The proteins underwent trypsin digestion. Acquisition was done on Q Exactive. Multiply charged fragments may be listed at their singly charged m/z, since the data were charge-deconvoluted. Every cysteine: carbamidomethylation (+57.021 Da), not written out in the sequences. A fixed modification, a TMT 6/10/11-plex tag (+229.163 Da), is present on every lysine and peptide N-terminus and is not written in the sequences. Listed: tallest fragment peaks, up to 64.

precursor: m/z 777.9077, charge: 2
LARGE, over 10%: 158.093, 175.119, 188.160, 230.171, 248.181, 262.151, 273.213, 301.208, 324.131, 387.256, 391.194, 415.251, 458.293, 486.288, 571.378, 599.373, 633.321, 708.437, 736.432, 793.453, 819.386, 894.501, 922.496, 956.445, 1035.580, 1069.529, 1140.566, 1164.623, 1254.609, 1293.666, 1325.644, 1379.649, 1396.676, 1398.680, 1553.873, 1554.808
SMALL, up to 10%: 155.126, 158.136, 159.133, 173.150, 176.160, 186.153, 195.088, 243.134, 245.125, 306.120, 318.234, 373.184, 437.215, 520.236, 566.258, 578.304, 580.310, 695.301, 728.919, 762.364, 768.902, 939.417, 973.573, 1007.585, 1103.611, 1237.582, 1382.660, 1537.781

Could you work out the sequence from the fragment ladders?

The precursor has m/z 777.9077 and charge 2+, which gives a neutral mass of 1553.801 Da.

y series, C-terminal end first, starting from the mass of water plus a proton (19.018):
y1 175.119: +156.101 = R
y2 262.151: +87.032 = S
y3 391.194: +129.043 = E
y4 520.236: +129.042 = E
y5 633.321: +113.085 = L/I
y6 762.364: +129.043 = E
y7 819.386: +57.022 = G
y8 956.445: +137.059 = H
y9 1069.529: +113.084 = L/I
y10 1140.566: +71.037 = A
y11 1254.609: +114.043 = N
Last y ion to MH+: 300.20 = A with the terminal +229.16

b series | from N-terminus | start H+ (1.007):
b1 301.208: +300.201 = A with the terminal +229.16
b2 415.251: +114.043 = N
b3 486.288: +71.037 = A
b4 599.373: +113.085 = L/I
b5 736.432: +137.059 = H
b6 793.453: +57.021 = G
b7 922.496: +129.043 = E
b8 1035.580: +113.084 = L/I
b9 1164.623: +129.043 = E
b10 1293.666: +129.043 = E
The whole peptide (MH+ - H2O) lies 243.13 above the last b ion, matching a gap that fits R + S (order open)

The peptide that matches is ANALHGELEESR, with a calculated mass of 1553.800 Da. The steps do not tell L from I, so the letters chosen there are not shown by the ladders.

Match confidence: 99%
Peaks accounted for: 175.119 (y1) | 262.151 (y2) | 391.194 (y3) | 520.236 (y4) | 633.321 (y5) | 762.364 (y6) | 819.386 (y7) | 956.445 (y8) | 1069.529 (y9) | 1140.566 (y10) | 1254.609 (y11) | 301.208 (b1) | 415.251 (b2) | 486.288 (b3) | 599.373 (b4) | 736.432 (b5) | 793.453 (b6) | 922.496 (b7) | 1035.580 (b8) | 1164.623 (b9) | 1293.666 (b10) | 158.093 (y1-NH3) | 245.125 (y2-NH3) | 373.184 (y3-H2O) | 939.417 (y8-NH3) | 1237.582 (y11-NH3) | 273.213 (a1) | 387.256 (a2) | 458.293 (a3) | 571.378 (a4) | 708.437 (a5) | 894.501 (a7) | 1007.585 (a8) | 768.902 (prec-H2O++) | 1554.808 (prec) | 195.088 (HG internal) | 243.134 (EL internal) | 306.120 (HGE-H2O internal) | 324.131 (HGE internal) | 437.215 (LHGE internal) | 230.171 (intact tag)